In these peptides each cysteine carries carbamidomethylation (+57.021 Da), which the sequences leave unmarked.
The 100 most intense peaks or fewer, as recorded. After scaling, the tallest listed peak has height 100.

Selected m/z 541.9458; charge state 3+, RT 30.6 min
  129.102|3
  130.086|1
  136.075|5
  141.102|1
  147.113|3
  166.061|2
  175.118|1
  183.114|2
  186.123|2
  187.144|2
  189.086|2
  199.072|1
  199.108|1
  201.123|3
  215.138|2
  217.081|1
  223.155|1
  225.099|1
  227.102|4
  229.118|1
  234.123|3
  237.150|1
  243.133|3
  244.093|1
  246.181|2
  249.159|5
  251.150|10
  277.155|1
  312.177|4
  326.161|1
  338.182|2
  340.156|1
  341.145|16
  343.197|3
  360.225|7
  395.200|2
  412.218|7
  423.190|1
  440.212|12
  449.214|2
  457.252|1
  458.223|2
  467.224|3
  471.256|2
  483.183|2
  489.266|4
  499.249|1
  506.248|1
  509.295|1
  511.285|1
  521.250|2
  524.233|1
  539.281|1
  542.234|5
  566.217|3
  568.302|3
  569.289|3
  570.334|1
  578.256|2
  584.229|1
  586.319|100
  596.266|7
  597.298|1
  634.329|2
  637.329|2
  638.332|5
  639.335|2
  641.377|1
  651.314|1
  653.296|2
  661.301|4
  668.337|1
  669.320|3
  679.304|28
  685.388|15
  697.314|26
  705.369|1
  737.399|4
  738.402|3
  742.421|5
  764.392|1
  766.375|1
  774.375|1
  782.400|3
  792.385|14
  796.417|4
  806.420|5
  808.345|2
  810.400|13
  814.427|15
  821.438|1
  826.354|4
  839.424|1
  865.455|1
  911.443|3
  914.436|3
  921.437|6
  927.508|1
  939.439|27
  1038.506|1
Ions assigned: y1-H2O at 129.102, y1-NH3 at 130.086, y1 at 147.113, internal-TL-CO at 187.144, internal-SE-CO at 189.086, internal-SE-H2O at 199.072, internal-PE-CO at 199.108, internal-EV-CO at 201.123, internal-TL at 215.138, internal-SE at 217.081, a2 at 223.155, internal-HS at 225.099, internal-PE at 227.102, internal-EV at 229.118, internal-LE at 243.133, internal-EN at 244.093, y2 at 246.181, b2 at 251.150, b3 at 338.182, b6-H2O 2+ at 340.156, internal-PEN at 341.145, y6 2+ at 343.197, y3 at 360.225, internal-VPEN at 440.212, b4-H2O at 449.214, b4 at 467.224, y4-H2O at 471.256, internal-HSEE at 483.183, y4 at 489.266, y5-H2O at 568.302, y5-NH3 at 569.289, b5-H2O at 578.256, y5 at 586.319, b5 at 596.266, a6 at 669.320, b6-H2O at 679.304, y6 at 685.388, b6 at 697.314, a7 at 782.400, b7-H2O at 792.385, y7-H2O at 796.417, b7 at 810.400, y7 at 814.427, a8 at 911.443, b8-H2O at 921.437, y8 at 927.508, b8 at 939.439, b9 at 1038.506
Leading candidate: IHSEETLEVPENVK
Probability correct: 99%
PTMs: none
Mass error: +0.2 ppm
Backbone bonds with an ion: 12 of 13
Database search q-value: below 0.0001
Protein: Large ribosomal subunit protein uL6 alpha-beta domain-containing protein (SMACR_04274, A0A8S9A2S4)
Measured neutral mass: 1622.816 Da
Termini: one end was not made by the enzyme

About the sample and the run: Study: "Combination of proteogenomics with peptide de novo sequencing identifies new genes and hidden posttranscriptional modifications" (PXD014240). This one is from Sordaria macrospora. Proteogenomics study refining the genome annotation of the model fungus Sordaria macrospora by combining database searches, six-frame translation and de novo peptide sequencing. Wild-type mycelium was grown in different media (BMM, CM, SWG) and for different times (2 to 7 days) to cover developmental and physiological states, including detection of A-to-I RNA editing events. Recorded for this sample: strain: R19027 (wild type); genotype: wild type; genome: PRJNA391581; material: mycelium; time: 7 days; medium: BMM liquid medium; method: trypsin digestion, pH 8. Protein digestion was performed with trypsin.